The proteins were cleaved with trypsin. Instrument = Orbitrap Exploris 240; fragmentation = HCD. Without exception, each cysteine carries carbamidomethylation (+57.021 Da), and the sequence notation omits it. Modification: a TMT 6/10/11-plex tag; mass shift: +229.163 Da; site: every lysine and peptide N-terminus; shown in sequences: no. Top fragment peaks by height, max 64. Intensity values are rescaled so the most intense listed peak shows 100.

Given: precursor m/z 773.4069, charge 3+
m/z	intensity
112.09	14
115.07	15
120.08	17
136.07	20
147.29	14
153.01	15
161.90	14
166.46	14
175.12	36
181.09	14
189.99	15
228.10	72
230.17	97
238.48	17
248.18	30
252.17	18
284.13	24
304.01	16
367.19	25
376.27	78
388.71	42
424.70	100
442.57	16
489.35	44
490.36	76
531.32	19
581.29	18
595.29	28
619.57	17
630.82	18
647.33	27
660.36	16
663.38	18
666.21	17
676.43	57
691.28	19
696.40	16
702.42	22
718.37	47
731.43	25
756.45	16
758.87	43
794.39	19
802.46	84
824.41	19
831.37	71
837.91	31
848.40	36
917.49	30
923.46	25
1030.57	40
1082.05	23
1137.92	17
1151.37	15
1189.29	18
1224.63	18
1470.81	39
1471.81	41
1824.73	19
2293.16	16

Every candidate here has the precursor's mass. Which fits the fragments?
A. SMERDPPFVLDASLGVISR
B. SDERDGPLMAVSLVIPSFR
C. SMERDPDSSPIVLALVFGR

Answer: A

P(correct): 99%
Fragment annotation: {"424.70": "b5^2+", "230.17": "intact tag", "802.46": "y8", "831.37": "b5-NH3", "758.87": "b11^2+", "1471.81": "y14 M+1", "1030.57": "y10", "1470.81": "y14", "175.12": "y1", "848.40": "b5", "837.91": "b13^2+", "917.49": "y9", "595.29": "b8^2+", "731.43": "y7", "367.19": "b4^2+", "531.32": "y5", "794.39": "b12^2+", "120.08": "imm F", "112.09": "imm R-NH3"}